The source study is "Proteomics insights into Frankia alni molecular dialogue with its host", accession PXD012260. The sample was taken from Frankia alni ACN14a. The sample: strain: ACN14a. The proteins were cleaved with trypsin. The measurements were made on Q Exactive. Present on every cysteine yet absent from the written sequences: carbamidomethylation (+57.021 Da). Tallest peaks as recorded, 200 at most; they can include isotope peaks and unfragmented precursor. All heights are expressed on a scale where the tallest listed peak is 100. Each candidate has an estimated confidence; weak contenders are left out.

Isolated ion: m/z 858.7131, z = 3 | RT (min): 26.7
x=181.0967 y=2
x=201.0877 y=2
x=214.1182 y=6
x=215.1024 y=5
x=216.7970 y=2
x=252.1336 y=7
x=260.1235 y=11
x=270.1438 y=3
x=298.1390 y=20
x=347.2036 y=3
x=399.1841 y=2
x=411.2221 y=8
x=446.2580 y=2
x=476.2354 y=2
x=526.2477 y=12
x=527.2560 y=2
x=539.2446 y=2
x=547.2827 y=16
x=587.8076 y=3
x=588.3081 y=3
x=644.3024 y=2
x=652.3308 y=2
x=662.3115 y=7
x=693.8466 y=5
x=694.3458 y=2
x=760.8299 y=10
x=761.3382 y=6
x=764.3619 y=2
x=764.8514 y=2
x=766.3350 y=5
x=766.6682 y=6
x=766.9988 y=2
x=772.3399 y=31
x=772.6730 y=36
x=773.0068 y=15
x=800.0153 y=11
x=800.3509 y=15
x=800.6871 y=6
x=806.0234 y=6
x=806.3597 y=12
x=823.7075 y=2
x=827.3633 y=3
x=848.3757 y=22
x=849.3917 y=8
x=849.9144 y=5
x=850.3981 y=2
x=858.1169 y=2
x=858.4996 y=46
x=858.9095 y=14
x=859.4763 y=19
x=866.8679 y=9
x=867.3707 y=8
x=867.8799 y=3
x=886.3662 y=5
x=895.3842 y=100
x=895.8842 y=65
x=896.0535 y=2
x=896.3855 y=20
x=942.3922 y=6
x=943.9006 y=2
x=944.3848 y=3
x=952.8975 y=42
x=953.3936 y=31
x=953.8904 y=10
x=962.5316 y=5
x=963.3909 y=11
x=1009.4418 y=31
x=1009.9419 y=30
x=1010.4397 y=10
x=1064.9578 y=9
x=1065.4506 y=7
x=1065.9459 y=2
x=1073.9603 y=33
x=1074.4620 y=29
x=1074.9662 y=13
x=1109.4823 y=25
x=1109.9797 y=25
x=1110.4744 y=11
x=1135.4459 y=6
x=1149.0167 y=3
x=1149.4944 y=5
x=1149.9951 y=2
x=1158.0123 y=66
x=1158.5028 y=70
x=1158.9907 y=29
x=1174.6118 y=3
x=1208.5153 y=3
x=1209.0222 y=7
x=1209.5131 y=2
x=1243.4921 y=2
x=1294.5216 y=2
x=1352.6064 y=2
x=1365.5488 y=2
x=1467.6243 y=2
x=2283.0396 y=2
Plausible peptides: {"SATPAELDGPDRAGTGDDGEDAEATR": "99%"}
Mods: none; Molecular formula: C101H160N32O47; Calculated monoisotopic mass: 2573.1114 Da; Precursor error: +2.4 ppm; Intensity explained: 73%; Protein: non-specific serine/threonine protein kinase (FRAAL6867, Q0RAQ0); Protein positions: 218-243; Protein's organism: Frankia alni; Order taken from the database: S1-A2, P10-D11, R12-T15, G16-D17, G19-E20, A22-E23, A24-R26
What each peak is: 201.0877 internal AE, 252.1336 internal ATP-H2O, 260.1235 b3, 270.1438 internal ATP, 298.1390 internal PAE, 347.2036 y3, 399.1841 internal TPAE, 411.2221 internal PAEL, 526.2477 internal PAELD, 527.2560 internal PAELD iso1, 539.2446 b6-H2O, 547.2827 y5, 644.3024 y6-H2O, 652.3308 b7-H2O, 662.3115 y6, 760.8299 y15++, 761.3382 y15++ iso1, 772.3399 y23+++, 772.6730 y23+++ iso1, 773.0068 y23+++ iso2, 806.0234 y24+++, 806.3597 b17++, 848.3757 y8, 866.8679 y17++, 867.3707 y17++ iso1, 867.8799 y17++ iso2, 886.3662 y18-H2O++, 895.3842 y18++, 895.8842 y18++ iso1, 896.3855 y18++ iso2, 943.9006 y19-H2O++, 944.3848 y19-NH3++, 952.8975 y19++, 953.3936 y19++ iso1, 953.8904 y19++ iso2, 963.3909 y9, 1009.4418 y20++, 1009.9419 y20++ iso1, 1010.4397 y20++ iso2, 1064.9578 y21-H2O++, 1065.4506 y21-H2O++ iso1, 1065.9459 y21-H2O++ iso2, 1073.9603 y21++, 1074.4620 y21++ iso1, 1074.9662 y21++ iso2, 1109.4823 y22++, 1109.9797 y22++ iso1, 1110.4744 y22++ iso2, 1135.4459 y11, 1149.0167 y23-H2O++, 1149.4944 y23-NH3++, 1149.9951 y23-NH3++ iso1, 1158.0123 y23++, 1208.5153 y24++, 1209.0222 y24++ iso1